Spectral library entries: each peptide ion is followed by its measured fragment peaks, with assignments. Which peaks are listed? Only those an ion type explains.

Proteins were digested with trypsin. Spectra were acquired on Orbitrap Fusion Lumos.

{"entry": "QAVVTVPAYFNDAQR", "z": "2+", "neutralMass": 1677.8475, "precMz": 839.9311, "x": [169.097,169.133,171.114,172.107,175.119,182.092,183.112,197.127,200.102,201.123,281.160,282.145,299.171,301.114,332.159,374.214,380.229,381.210,398.240,481.276,489.243,499.284,586.257,593.276,603.284,708.295,733.325,750.352,913.421,984.453,1064.481,1081.505,1180.573,1281.623,1380.687,1479.759], "I": [3,1,1,4,4,5,3,1,9,1,5,5,18,1,2,15,2,1,2,7,1,1,1,1,1,2,1,3,4,4,8,100,12,23,19,5], "ann": ["internal PA","internal VP-CO","internal AV","a2","y1","b2-H2O","internal VT-H2O","internal VP","b2","internal VT","b3-H2O","b3-NH3","b3","internal NDA","internal PAY","y3","b4-H2O","b4-NH3","b4","b5-H2O","y4","b5","y5-NH3","internal PAYFN","y5","internal PAYFND","y6-NH3","y6","y7","y8","y9-NH3","y9","y10","y11","y12","y13"]}
Estimated confidence: 0.99

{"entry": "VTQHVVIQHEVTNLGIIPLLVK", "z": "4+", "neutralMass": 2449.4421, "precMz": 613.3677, "x": [183.148,201.124,211.144,246.181,311.171,324.228,359.265,423.296,437.313,438.245,466.238,472.349,565.310,569.402,682.486,777.458,790.927,795.572,819.450,852.593,905.520,1143.624,1171.625,1242.693,1270.690,1353.727,1371.735,1457.781,1467.766,1485.791,1570.863,1581.848,1598.863,1638.856,1655.888], "I": [5,3,17,5,2,27,7,10,3,3,10,6,15,100,35,6,2,11,5,19,8,7,60,8,42,43,25,10,36,74,5,5,16,29,91], "ann": ["internal IP-CO","b2","internal IP","y2","b3-H2O","internal IIP","y3","internal PLLV","internal IIPL","a4","b4","y4","b5","y5","y6","b7","b14-H2O++","y7","b15-H2O++","y8","b8","a10","b10","a11","b11","b12-H2O","b12","a13","b13-H2O","b13","a14","b14-NH3","b14","b15-NH3","b15"]}
Estimated confidence: 0.99